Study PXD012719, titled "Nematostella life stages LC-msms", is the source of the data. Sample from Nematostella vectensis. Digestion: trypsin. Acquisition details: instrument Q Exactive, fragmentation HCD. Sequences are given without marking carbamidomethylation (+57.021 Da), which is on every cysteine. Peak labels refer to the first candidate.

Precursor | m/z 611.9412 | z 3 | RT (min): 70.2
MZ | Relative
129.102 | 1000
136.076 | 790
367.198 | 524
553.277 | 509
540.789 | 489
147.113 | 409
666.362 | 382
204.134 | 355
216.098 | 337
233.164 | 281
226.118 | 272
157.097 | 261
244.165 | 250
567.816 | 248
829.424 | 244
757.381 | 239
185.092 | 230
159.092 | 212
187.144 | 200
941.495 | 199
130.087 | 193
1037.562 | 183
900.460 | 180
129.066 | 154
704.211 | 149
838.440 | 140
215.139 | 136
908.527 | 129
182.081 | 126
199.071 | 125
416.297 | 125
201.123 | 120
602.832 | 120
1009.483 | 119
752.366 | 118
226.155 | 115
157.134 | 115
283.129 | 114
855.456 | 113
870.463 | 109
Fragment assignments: 147.11: y1+, 204.13: y2+, 367.20: y3+, 553.28: y4+, 666.36: y5+, 829.42: y6+, 900.46: y7+, 216.10: b2+, 129.10: y1-H2O+, 130.09: y1-NH3+, 199.07: b2-NH3+, 136.08: immonium Y, 159.09: immonium W
Peptide matches: {"TNEDKCGEAYLWYGK": 0.99}
Mods: only the fixed ones; Chemical formula: C81H116N20O27S; Theoretical neutral mass: 1832.8039 Da; Neutral mass: 1832.802 Da; Residues the ladder does not order: T1-N2, E3-E8